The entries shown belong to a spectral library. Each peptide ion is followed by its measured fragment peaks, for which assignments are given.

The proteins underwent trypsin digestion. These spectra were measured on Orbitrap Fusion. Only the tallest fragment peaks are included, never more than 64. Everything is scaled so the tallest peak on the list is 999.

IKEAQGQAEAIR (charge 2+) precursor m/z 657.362
123.396: 25
129.102: 900
129.113: 47 [R immonium]
161.623: 36
169.532: 48
173.453: 54
175.118: 127 [y(1)]
240.133: 42
242.186: 323 [b(2)]
246.442: 33
263.765: 38
273.814: 42
286.139: 108
357.177: 129
359.240: 95 [y(3)]
363.156: 36
371.229: 210 [b(3)]
401.354: 40
424.907: 42
459.291: 46
468.203: 47
482.393: 44
482.471: 54
488.282: 63 [y(4)]
490.466: 43
535.297: 35
559.318: 129 [y(5)]
570.326: 77 [b(5)]
592.320: 45
600.821: 472 [y(11)++]
616.855: 39
624.321: 49
648.359: 61 [precursor-H2O++]
648.853: 136 [precursor-NH3++]
687.378: 74 [y(6)]
744.399: 465 [y(7)]
855.431: 67 [y(8)-NH3]
872.458: 365 [y(8)]
943.496: 480 [y(9)]
955.485: 51 [b(9)]
1054.534: 76 [y(10)-H2O]
1072.537: 999 [y(10)]
1211.669: 44
Assignment confidence: near certain, 99%

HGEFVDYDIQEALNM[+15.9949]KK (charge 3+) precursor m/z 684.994
173.448: 407
187.143: 95
189.086: 52
195.087: 88 [b(2)]
201.124: 66
217.081: 129
228.133: 52 [int(LN)]
242.149: 53 [int(IQ)]
258.107: 59 [int(QE)]
272.172: 75
279.096: 88 [int(DY)]
324.129: 64 [b(3)]
394.122: 112 [int(DYD)]
424.680: 57 [b(7)++]
471.198: 98 [b(4)]
480.251: 75 [y(8)-H2O++]
480.747: 88 [y(8)-NH3++]
489.256: 56 [y(8)++]
536.285: 114 [y(4)]
545.799: 84 [y(9)++]
570.265: 176 [b(5)]
616.822: 51
649.363: 154 [y(5)]
649.655: 66
656.405: 94 [y(6)-CH4SO]
662.880: 67
663.660: 158 [precursor-CH4SO+++]
667.283: 55 [b(11)++]
674.337: 68
679.656: 69
696.350: 99
720.403: 225 [y(6)]
730.871: 67
731.375: 75
740.367: 75
752.889: 192
785.448: 119 [y(7)-CH4SO]
791.885: 52 [y(13)++]
794.905: 106
808.415: 119
816.914: 117
817.421: 148
831.443: 61 [y(7)-H2O]
832.433: 57 [y(7)-NH3]
835.382: 57
844.426: 70
845.431: 129
848.357: 78 [b(7)]
849.444: 298 [y(7)]
852.456: 54
865.442: 74
866.460: 128
896.471: 90
913.505: 89 [y(8)-CH4SO]
930.438: 53
958.478: 111
958.958: 87
960.477: 150 [y(8)-NH3]
963.381: 999 [b(8)]
977.504: 193 [y(8)]
1076.462: 232 [b(9)]
1077.481: 117
1090.597: 52 [y(9)]
1204.516: 67 [b(10)]
Assignment confidence: near certain, 99%

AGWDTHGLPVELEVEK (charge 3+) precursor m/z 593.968
147.112: 155 [y(1)]
157.133: 109
159.091: 429 [W immonium]
169.133: 280 [int(PV-CO)]
173.128: 130
173.449: 548
195.088: 113 [int(HG)]
197.128: 170 [int(PV)]
199.180: 85
201.123: 113
258.145: 127 [y(2)-H2O]
276.155: 152 [y(2)]
295.128: 210
323.125: 85
326.171: 126 [int(PVE)]
355.070: 94
356.071: 128
372.177: 88 [int(ELE)]
375.224: 239 [y(3)]
401.284: 95
405.699: 444
454.224: 87
455.748: 214
468.222: 101 [b(9)++]
471.761: 862 [y(8)++]
488.282: 89
504.266: 225 [y(4)]
524.246: 137
543.331: 117
554.246: 86
554.745: 108
568.300: 120 [int(PVELE)]
587.353: 102
597.234: 85
605.328: 79
617.350: 446 [y(5)]
625.348: 169 [y(11)++]
627.780: 113
651.370: 304
652.309: 86
675.868: 96 [y(12)++]
703.364: 82
709.315: 127
710.328: 191
725.301: 166 [b(7)]
728.381: 159 [y(6)-H2O]
733.381: 349 [y(13)++]
743.426: 101
746.393: 857 [y(6)]
751.918: 94
767.353: 157
810.392: 173 [a(8)]
826.421: 254 [y(14)++]
826.921: 343 [y(14)++ isotope]
827.914: 87
838.384: 830 [b(8)]
844.490: 139
845.460: 311 [y(7)]
849.445: 114
854.930: 504 [y(15)++]
865.485: 182
942.513: 999 [y(8)]
979.484: 79
1112.622: 201 [y(10)]
Assignment confidence: near certain, 99%